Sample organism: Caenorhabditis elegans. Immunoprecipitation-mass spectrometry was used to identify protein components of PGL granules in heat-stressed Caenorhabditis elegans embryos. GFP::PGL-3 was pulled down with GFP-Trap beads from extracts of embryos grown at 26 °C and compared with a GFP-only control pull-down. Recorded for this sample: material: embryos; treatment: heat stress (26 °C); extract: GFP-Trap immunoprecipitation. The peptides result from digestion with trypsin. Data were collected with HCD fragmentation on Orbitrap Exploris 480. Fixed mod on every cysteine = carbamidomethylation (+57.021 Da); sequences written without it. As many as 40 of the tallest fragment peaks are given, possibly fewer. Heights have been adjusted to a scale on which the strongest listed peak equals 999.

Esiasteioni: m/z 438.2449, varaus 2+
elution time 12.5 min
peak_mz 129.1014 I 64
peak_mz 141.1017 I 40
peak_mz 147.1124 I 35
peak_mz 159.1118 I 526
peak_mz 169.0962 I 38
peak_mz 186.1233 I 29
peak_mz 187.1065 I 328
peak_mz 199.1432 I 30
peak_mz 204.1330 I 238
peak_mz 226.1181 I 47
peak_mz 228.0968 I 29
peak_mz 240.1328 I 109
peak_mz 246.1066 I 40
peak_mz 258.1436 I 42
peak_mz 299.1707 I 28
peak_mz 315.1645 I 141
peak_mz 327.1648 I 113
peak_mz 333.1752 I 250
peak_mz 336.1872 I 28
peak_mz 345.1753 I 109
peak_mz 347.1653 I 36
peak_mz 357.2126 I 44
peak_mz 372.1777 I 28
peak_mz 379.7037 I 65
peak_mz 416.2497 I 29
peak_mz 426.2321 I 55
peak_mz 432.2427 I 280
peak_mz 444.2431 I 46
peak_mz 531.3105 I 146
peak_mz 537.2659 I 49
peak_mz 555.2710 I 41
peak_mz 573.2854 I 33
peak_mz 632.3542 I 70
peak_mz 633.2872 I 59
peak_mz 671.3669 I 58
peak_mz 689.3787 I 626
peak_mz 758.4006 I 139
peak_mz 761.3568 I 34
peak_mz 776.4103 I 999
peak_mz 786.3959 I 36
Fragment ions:
y1	147.1124
y2	204.1330
y3	333.1752
y4	432.2427
y5	531.3105
y6	632.3542
y7	689.3787
y8	776.4103
b2	187.1065
b4	345.1753
b5	444.2431
y1-H2O	129.1014
y2-H2O	186.1233
y3-H2O	315.1645
y7-H2O	671.3669
y7-H2O++	336.1872
y8-H2O	758.4006
y8-H2O++	379.7037
b2-H2O	169.0962
b3-H2O	226.1181
b4-H2O	327.1648
b5-H2O	426.2321
a2	159.1118
a5	416.2497
int(VV)	199.1432
int(SGT-H2O)	228.0968
int(GTV-H2O)	240.1328
int(SGT)	246.1066
int(GTV)	258.1436
int(GTVV)	357.2126
Possible identities: {"VSGTVVEGK": 0.99}
Modifications: none; Monoisotopic mass: 874.4760 Da; From protein: NOmpA Homolog (Drosophila nompA: no mechanoreceptor potential A) (noah-1, Q8T3B7); Location: 585-593; Organism: Caenorhabditis elegans; Residues whose order the peaks leave open: none